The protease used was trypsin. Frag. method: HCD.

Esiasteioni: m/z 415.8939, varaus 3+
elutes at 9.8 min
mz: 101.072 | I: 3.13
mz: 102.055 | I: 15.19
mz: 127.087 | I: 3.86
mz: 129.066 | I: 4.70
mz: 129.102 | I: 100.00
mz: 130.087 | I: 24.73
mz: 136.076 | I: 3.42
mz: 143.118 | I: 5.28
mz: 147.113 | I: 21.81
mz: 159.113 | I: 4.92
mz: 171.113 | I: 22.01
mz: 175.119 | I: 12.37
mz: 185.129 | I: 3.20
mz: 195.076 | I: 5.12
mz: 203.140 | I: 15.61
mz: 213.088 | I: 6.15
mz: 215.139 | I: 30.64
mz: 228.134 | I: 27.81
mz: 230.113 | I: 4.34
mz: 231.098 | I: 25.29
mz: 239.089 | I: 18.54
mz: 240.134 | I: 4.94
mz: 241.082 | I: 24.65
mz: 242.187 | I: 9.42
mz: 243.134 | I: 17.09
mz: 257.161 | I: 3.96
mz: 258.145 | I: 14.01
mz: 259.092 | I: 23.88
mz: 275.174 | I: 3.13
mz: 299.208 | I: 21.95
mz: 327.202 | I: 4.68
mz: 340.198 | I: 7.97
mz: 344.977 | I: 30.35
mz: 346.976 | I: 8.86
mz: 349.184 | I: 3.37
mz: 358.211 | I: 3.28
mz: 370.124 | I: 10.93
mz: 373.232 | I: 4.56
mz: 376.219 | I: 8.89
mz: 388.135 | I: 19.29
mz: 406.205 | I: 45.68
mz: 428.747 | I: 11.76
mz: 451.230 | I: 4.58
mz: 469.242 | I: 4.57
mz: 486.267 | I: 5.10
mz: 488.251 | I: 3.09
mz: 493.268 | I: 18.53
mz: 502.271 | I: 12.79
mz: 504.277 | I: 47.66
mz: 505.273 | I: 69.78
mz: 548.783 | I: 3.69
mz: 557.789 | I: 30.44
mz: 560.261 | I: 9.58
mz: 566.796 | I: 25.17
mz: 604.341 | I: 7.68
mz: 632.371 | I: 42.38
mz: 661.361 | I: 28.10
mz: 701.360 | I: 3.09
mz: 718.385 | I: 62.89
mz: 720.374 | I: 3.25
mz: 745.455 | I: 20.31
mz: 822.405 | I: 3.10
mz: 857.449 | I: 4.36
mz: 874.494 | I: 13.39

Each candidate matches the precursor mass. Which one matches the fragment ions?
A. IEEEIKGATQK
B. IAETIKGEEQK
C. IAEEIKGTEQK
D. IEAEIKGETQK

Best fit: A
The matched b and y ions number 11 for A, 5 for B, 4 for C and 6 for D.

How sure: confident, 99%
Fragment ions:
129.102 → y1-18
504.277 → y5
632.371 → y6
215.139 → a2
557.789 → y10-18^2
566.796 → y10^2
130.087 → y1-17
299.208 → int(IKG)
147.113 → y1
745.455 → y7
388.135 → int(EEE)
493.268 → y9-18^2
243.134 → b2
102.055 → imm. E
258.145 → y2-17
874.494 → y8
502.271 → y9^2
428.747 → y8-18^2
370.124 → int(EEE-18)
376.219 → y3
486.267 → y5-18
373.232 → y7^2
230.113 → int(GAT)
257.161 → y2-18
358.211 → y3-18
275.174 → y2
101.072 → imm. Q
Probable second peptide in the scan: LGGVVGSSR [z=2] - b2 171.113, y1 175.119, b3 228.134, b4 327.202, y3 349.184, y4 406.205, y5 505.273, y6 604.341, y7 661.361, y8 718.385